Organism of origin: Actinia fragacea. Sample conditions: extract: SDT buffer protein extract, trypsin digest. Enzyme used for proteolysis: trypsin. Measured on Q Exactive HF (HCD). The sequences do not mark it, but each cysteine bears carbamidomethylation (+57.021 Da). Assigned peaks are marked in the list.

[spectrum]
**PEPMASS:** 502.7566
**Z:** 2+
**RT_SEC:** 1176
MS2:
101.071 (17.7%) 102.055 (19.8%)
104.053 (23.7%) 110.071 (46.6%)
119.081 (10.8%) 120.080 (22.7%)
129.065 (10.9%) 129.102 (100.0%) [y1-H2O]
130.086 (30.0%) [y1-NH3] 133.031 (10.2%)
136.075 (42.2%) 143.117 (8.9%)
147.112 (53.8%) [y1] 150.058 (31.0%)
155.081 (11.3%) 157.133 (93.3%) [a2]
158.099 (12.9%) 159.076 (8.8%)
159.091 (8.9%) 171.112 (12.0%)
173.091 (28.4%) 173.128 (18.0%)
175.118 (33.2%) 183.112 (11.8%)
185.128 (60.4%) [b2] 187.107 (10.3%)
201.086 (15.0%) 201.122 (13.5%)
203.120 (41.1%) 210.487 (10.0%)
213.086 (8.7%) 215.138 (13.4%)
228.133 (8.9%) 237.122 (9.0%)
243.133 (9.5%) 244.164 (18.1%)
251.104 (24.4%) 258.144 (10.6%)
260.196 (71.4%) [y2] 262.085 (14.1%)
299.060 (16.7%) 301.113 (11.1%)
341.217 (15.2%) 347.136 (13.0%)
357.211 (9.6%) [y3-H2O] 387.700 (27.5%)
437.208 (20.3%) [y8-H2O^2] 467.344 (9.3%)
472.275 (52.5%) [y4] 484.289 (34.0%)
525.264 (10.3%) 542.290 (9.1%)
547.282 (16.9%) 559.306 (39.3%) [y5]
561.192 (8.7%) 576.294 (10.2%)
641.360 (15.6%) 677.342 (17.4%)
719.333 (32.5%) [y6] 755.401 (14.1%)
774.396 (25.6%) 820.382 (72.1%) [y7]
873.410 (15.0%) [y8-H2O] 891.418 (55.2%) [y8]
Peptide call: IATCSPDLK, confident
Molecular formula: C42H73N11O15S
Precursor error: -2.2 ppm
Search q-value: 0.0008
Neutral mass: 1003.499 Da